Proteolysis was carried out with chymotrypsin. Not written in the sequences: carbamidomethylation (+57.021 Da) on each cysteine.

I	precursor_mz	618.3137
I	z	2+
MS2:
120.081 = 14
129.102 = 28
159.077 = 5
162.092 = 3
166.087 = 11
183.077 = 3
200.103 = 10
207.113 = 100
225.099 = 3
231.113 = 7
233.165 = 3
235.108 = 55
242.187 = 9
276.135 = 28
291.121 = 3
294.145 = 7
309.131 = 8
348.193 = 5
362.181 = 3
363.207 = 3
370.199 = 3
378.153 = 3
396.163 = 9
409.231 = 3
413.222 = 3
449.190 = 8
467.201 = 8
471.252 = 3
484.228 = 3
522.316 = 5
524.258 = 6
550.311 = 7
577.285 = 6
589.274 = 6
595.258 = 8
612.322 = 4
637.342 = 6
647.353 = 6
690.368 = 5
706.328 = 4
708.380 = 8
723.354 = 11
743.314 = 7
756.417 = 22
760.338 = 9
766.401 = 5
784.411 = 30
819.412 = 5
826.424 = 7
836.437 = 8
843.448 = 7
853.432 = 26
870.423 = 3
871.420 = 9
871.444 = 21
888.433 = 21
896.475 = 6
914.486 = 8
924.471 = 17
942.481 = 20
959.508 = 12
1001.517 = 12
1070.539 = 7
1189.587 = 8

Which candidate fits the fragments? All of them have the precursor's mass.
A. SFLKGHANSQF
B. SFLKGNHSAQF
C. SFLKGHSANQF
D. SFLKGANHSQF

Answer B: SFLKGNHSAQF.

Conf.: 99%
Fragment ions:
m/z 166.087: y1
m/z 294.145: y2
m/z 589.274: y5
m/z 760.338: y7
m/z 888.433: y8
m/z 1001.517: y9
m/z 235.108: b2
m/z 348.193: b3
m/z 647.353: b6
m/z 784.411: b7
m/z 871.444: b8
m/z 942.481: b9
m/z 1070.539: b10
m/z 276.135: y2-H2O
m/z 743.314: y7-NH3
m/z 870.423: y8-H2O
m/z 766.401: b7-H2O
m/z 853.432: b8-H2O
m/z 924.471: b9-H2O
m/z 207.113: a2
m/z 756.417: a7
m/z 843.448: a8
m/z 914.486: a9
m/z 159.077: int SA
m/z 200.103: int AQ
m/z 225.099: int HS
m/z 242.187: int LK
m/z 309.131: int GNH
m/z 396.163: int GNHS
m/z 120.081: imm F